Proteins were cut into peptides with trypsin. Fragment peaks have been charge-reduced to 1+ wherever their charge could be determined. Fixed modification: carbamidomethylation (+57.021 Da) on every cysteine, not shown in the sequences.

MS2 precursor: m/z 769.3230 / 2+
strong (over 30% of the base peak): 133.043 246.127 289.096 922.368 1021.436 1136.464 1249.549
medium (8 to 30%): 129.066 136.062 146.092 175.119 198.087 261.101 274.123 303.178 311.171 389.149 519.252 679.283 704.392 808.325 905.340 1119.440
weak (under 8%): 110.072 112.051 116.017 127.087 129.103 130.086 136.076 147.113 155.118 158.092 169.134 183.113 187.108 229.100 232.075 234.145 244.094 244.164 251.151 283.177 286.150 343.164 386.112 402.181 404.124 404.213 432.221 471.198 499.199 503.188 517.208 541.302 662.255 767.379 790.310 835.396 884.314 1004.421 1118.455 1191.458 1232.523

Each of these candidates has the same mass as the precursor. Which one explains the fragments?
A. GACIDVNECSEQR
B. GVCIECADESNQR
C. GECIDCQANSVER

Candidate A, GACIDVNECSEQR. Series b and y, matched ions: 14 for A, 4 for B and 1 for C.

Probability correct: 99%
Annotation: b2 = 129.066; Imm-C(cam) = 133.043; y1-NH3 = 158.092; y1 = 175.119; internal-AC = 232.075; internal-NE = 244.094; internal-CI-CO = 246.127; a3 = 261.101; internal-CI = 274.123; y2-NH3 = 286.150; b3 = 289.096; y2 = 303.178; internal-VNE = 343.164; internal-NEC-H2O = 386.112; internal-CID = 389.149; b4 = 402.181; internal-NEC = 404.124; y3 = 432.221; b5-H2O = 499.199; internal-VNEC = 503.188; b5 = 517.208; y4 = 519.252; y5-NH3 = 662.255; y5 = 679.283; y6-H2O = 790.310; y6 = 808.325; y7-NH3 = 905.340; y7 = 922.368; y8 = 1021.436; y9-H2O = 1118.455; y9-NH3 = 1119.440; y9 = 1136.464; y10-NH3 = 1232.523; y10 = 1249.549